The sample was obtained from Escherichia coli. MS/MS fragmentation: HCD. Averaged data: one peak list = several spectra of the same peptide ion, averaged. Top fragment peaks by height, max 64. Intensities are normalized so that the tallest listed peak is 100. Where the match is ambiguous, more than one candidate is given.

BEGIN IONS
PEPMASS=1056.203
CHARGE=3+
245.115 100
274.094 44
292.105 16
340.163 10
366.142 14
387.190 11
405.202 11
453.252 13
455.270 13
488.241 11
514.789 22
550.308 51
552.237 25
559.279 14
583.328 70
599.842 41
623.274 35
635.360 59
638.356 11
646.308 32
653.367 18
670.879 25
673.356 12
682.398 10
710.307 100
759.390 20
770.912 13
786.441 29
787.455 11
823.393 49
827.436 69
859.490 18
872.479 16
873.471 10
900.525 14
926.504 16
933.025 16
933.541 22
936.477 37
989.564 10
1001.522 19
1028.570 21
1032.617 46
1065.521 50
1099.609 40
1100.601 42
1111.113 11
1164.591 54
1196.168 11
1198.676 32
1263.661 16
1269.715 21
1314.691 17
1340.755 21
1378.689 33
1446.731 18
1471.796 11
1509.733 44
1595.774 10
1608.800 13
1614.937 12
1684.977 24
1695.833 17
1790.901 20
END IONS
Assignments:
y3-H2O: 387.190
y3: 405.202
y4-CH4SO: 488.241
b9^2+: 514.789
b10^2+: 550.308
y4: 552.237
y5-CH4SO: 559.279
b11^2+: 599.842
y5: 623.274
b12^2+: 635.360
y6-CH4SO: 646.308
b13^2+: 670.879
b6: 673.356
y6: 710.307
y7-CH4SO: 759.390
b15-H2O^2+: 770.912
b7: 786.441
b7 iso1: 787.455
y7: 823.393
y8-CH4SO: 872.479
y8-CH4SO iso1: 873.471
y8: 936.477
y9-CH4SO: 1001.522
b9: 1028.570
y9: 1065.521
b10: 1099.609
y10-CH4SO: 1100.601
y10: 1164.591
b11: 1198.676
y11: 1263.661
b12: 1269.715
y12-CH4SO: 1314.691
b13: 1340.755
y12: 1378.689
b14: 1471.796
y13: 1509.733
y14: 1608.800
y15: 1695.833
Matches:
1. SITKDQIIEAVAAMSVMDVVELISAM[+15.9949]EEK (99%)
Modifications: oxidation on M26; Theoretical neutral mass: 3165.5859 Da; Explained intensity: 63%; Backbone bonds with an ion: 20 of 28; Order taken from the database: S1-Q6, I8-E9, E27-K29